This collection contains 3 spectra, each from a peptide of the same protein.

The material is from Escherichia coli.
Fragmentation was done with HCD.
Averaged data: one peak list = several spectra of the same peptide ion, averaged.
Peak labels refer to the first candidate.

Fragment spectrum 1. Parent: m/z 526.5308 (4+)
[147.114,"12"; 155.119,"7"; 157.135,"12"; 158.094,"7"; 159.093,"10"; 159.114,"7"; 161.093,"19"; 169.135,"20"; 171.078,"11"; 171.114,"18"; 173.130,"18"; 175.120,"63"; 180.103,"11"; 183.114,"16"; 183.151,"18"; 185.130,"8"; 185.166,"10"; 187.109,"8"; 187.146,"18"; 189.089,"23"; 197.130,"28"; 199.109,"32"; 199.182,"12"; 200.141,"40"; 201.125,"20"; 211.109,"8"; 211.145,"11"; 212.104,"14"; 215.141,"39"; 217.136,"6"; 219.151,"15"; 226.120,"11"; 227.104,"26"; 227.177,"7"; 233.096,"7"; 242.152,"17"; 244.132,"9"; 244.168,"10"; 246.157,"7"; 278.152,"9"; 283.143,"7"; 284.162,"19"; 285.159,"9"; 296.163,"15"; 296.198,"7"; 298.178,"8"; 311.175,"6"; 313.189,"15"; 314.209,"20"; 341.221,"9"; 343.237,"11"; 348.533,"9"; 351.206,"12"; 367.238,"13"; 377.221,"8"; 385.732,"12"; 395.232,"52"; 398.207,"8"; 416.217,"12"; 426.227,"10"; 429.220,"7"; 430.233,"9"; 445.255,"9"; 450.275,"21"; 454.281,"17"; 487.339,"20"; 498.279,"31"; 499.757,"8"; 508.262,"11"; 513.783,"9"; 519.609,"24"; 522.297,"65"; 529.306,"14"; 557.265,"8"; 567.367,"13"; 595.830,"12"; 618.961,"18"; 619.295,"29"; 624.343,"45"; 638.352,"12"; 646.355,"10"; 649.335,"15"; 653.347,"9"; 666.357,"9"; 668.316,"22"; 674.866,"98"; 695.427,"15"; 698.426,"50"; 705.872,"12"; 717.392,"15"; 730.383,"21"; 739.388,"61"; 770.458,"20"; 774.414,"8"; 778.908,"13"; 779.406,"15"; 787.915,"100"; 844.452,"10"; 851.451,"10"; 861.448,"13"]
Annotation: y1 (175.120), y4 (487.339), y9(2+) (522.297), y9(3+) (348.533), y10(2+) (595.830), y11(2+) (624.343), y12(2+) (674.866), y13(2+) (739.388), y14(2+) (787.915), y15(2+) (844.452), b2 (189.089), b4 (416.217), b5 (529.306), y1-17 (158.094), y9-17(2+) (513.783), y12-17(2+) (666.357), y13-18(2+) (730.383), y14-18(2+) (778.908), y14-17(2+) (779.406), b2-18 (171.078), b3-18 (284.162), b4-18 (398.207), a2 (161.093), internal LNL (341.221)
Top candidate: STLNLPETGFPMRGDLAKR (firm, 99%)

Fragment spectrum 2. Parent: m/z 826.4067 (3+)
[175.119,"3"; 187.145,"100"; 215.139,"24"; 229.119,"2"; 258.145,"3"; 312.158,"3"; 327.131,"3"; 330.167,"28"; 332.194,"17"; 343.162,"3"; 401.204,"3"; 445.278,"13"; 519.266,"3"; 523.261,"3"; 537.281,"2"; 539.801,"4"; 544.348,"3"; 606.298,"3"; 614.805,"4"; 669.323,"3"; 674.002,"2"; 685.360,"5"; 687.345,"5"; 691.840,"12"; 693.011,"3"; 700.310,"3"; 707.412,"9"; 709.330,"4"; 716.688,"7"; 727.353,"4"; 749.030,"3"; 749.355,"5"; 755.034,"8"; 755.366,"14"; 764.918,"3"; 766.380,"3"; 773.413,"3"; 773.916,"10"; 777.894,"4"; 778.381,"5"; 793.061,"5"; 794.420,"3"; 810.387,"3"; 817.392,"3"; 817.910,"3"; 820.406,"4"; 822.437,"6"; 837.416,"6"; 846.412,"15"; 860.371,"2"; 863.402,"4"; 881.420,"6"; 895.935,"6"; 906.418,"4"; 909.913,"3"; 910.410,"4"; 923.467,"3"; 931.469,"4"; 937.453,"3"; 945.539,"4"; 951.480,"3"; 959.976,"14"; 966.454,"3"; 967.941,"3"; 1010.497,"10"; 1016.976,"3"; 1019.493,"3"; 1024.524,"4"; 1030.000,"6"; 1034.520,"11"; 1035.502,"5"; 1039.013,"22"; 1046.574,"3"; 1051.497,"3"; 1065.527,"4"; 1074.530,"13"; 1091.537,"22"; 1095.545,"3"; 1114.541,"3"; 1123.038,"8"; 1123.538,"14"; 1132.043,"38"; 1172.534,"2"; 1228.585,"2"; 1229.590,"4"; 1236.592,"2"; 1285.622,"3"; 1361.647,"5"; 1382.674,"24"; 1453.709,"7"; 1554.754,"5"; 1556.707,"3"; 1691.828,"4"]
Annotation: y3 (332.194), y4 (445.278), y5 (544.348), y6 (707.412), y7 (822.437), y8 (937.453), y9 (1034.520), y10 (1091.537), y11 (1228.585), y11(2+) (614.805), y12 (1285.622), y13 (1382.674), y13(2+) (691.840), y14 (1453.709), y14(2+) (727.353), y15 (1554.754), y16 (1691.828), y16(2+) (846.412), y17(2+) (895.935), y18(2+) (931.469), y19(2+) (959.976), y20(2+) (1010.497), y21(2+) (1039.013), y22(2+) (1074.530), y22(3+) (716.688), y23(2+) (1132.043), y23(3+) (755.034), b2 (215.139), b3 (330.167), b4 (401.204), b10 (923.467), b12 (1095.545), b21(2+) (1016.976), y2-17 (258.145), y11-17(2+) (606.298), y16-18(2+) (837.416), y21-18(2+) (1030.000), y22-18(2+) (1065.527), y23-18(2+) (1123.038), y23-17(2+) (1123.538), b3-18 (312.158), b8-18 (669.323), a2 (187.145), precursor-18(3+) (820.406), internal LD (229.119), y23(3+) iso1 (755.366), y11 iso1 (1229.590)
Top candidate: TLDAGTGAVHTAPGHGPDDYVIGQK (firm, 99%)

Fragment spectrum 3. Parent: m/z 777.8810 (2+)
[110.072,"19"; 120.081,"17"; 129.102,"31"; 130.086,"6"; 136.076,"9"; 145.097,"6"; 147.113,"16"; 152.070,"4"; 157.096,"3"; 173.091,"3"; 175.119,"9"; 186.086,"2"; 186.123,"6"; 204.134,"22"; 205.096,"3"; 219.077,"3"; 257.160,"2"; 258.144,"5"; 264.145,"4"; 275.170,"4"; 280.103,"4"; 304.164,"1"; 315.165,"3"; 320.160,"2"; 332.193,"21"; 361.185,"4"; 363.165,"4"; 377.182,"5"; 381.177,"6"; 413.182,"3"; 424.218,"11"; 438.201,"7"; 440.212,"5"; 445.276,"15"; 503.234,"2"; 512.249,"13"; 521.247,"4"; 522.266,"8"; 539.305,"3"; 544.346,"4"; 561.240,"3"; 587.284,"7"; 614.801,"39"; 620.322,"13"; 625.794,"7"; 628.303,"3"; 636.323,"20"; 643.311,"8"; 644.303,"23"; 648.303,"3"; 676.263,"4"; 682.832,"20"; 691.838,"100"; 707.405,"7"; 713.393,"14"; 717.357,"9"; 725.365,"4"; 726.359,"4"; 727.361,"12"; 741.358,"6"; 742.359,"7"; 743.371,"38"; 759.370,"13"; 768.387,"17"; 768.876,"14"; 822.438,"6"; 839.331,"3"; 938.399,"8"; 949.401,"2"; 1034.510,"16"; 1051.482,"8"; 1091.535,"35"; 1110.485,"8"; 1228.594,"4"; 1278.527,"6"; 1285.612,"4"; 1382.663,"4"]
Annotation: y1 (147.113), y2 (275.170), y3 (332.193), y4 (445.276), y5 (544.346), y6 (707.405), y7 (822.438), y9 (1034.510), y10 (1091.535), y11 (1228.594), y11(2+) (614.801), y12 (1285.612), y12(2+) (643.311), y13 (1382.663), y13(2+) (691.838), y14(2+) (727.361), b2 (173.091), b6 (521.247), b11 (1110.485), y1-18 (129.102), y1-17 (130.086), y2-18 (257.160), y2-17 (258.144), y3-17 (315.165), y13-18(2+) (682.832), b6-18 (503.234), a2 (145.097), precursor-18(2+) (768.876), internal GQ (186.086), internal PGHGPD (561.240), imm(H) (110.072), imm(Y) (136.076)
Top candidate: TAPGHGPDDYVIGQK (firm, 99%)

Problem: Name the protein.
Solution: Isoleucine--tRNA ligase (ileS, P00956).

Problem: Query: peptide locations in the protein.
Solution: STLNLPETGFPMRGDLAKR (6-24), TLDAGTGAVHTAPGHGPDDYVIGQK (324-348), TAPGHGPDDYVIGQK (334-348).

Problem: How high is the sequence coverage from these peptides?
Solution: Together they cover 44 out of 938 residues (5%).